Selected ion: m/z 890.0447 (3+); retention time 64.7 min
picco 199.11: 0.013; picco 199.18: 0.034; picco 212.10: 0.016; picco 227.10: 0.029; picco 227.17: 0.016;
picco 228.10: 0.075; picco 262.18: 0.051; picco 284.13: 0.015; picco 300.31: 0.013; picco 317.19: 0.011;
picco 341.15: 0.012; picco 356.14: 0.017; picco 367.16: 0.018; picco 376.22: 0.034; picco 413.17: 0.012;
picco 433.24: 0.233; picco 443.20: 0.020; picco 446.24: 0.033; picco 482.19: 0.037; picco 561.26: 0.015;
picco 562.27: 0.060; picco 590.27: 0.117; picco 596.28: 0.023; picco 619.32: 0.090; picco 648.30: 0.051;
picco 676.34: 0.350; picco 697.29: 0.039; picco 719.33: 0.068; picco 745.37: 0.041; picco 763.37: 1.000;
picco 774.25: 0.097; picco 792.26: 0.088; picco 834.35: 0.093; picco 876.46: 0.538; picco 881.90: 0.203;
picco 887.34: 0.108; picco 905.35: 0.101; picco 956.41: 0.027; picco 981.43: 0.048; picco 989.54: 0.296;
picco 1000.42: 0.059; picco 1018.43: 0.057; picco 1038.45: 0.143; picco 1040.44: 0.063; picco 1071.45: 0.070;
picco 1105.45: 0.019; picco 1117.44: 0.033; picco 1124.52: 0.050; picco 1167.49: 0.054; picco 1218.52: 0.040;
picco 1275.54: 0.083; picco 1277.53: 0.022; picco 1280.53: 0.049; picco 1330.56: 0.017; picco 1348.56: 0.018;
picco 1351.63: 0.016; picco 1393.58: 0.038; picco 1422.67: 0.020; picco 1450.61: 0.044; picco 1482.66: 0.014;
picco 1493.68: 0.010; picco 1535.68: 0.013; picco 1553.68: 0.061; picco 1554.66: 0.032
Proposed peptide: GRDNFPGPDDFGPEEGFDASDEAAR
Chance of being right: 0.99
Modified residues: none | Elemental formula: C113H158N32O44 | Cleavages seen: 15 of 24 | Protein match: pre-mRNA 3' end processing protein WDR33 (Wdr33, Q8K4P0) | Position in protein: 1113-1137 | Organism: Mus musculus | Stretches of unproven order: G1-N4, P6-D9, P13-E14, A23-R25
Fragment assignments:
picco 199.11: 0.013 (unknown); picco 199.18: 0.034 (unknown); picco 212.10: 0.016 (unknown); picco 227.10: 0.029 (unknown); picco 227.17: 0.016 (unknown);
picco 228.10: 0.075 (unknown); picco 262.18: 0.051 (unknown); picco 284.13: 0.015 (unknown); picco 300.31: 0.013 (unknown); picco 317.19: 0.011 (y3);
picco 341.15: 0.012 (unknown); picco 356.14: 0.017 (internal-PEE); picco 367.16: 0.018 (internal-PGPD); picco 376.22: 0.034 (unknown); picco 413.17: 0.012 (internal-GPEE);
picco 433.24: 0.233 (unknown); picco 443.20: 0.020 (b4); picco 446.24: 0.033 (y4); picco 482.19: 0.037 (internal-PGPDD); picco 561.26: 0.015 (y5);
picco 562.27: 0.060 (a5); picco 590.27: 0.117 (b5); picco 596.28: 0.023 (unknown); picco 619.32: 0.090 (unknown); picco 648.30: 0.051 (y6);
picco 676.34: 0.350 (unknown); picco 697.29: 0.039 (y13²⁺); picco 719.33: 0.068 (y7); picco 745.37: 0.041 (unknown); picco 763.37: 1.000 (unknown);
picco 774.25: 0.097 (unknown); picco 792.26: 0.088 (unknown); picco 834.35: 0.093 (y8); picco 876.46: 0.538 (unknown); picco 881.90: 0.203 (unknown);
picco 887.34: 0.108 (unknown); picco 905.35: 0.101 (unknown); picco 956.41: 0.027 (b9); picco 981.43: 0.048 (y9); picco 989.54: 0.296 (unknown);
picco 1000.42: 0.059 (unknown); picco 1018.43: 0.057 (unknown); picco 1038.45: 0.143 (y10); picco 1040.44: 0.063 (unknown); picco 1071.45: 0.070 (b10);
picco 1105.45: 0.019 (unknown); picco 1117.44: 0.033 (unknown); picco 1124.52: 0.050 (unknown); picco 1167.49: 0.054 (y11); picco 1218.52: 0.040 (b11);
picco 1275.54: 0.083 (b12); picco 1277.53: 0.022 (unknown); picco 1280.53: 0.049 (unknown); picco 1330.56: 0.017 (unknown); picco 1348.56: 0.018 (unknown);
picco 1351.63: 0.016 (unknown); picco 1393.58: 0.038 (y13); picco 1422.67: 0.020 (unknown); picco 1450.61: 0.044 (y14); picco 1482.66: 0.014 (unknown);
picco 1493.68: 0.010 (unknown); picco 1535.68: 0.013 (unknown); picco 1553.68: 0.061 (unknown); picco 1554.66: 0.032 (unknown)

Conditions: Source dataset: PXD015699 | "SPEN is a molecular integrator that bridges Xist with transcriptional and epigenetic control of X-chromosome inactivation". Organism(s): Mus musculus. Sample details: material: nuclear extract; extract: GFP-trap immunoprecipitate. Enzymatic digestion was performed using trypsin. MS/MS on Q Exactive HF-X, fragmentation by HCD.